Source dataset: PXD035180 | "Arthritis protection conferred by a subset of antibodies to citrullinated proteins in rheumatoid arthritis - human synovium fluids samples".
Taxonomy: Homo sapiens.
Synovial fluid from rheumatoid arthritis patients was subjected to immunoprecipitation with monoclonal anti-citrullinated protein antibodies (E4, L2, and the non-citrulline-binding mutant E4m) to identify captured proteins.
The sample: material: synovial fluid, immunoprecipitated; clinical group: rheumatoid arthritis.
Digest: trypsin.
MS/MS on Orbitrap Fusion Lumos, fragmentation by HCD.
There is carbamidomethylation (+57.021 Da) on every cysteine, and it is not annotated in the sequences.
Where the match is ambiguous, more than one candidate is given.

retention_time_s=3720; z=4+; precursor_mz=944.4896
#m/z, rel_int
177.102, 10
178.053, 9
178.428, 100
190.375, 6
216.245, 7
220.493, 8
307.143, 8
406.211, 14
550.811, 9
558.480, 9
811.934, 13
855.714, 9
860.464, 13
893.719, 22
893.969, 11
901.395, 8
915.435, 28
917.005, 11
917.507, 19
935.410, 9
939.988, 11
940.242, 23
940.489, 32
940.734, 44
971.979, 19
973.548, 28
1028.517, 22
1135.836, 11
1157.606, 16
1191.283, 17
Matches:
#1 GFPSVLRGGKYAATSQVLLPSKDVMQGTDEHVVCK [60%]
Neutral mass: 3773.929 Da
Identified fragments: 940.734 (precursor-NH3^4+ M+2), 940.489 (precursor-NH3^4+ M+1), 915.435 (y16^2+), 973.548 (b19^2+), 940.242 (precursor-NH3^4+), 1028.517 (y18^2+), 971.979 (y17^2+), 917.507 (b18^2+ M+1), 406.211 (y3), 860.464 (b17^2+), 939.988 (precursor-H2O^4+), 917.005 (b18^2+), 177.102 (a2), 307.143 (y2)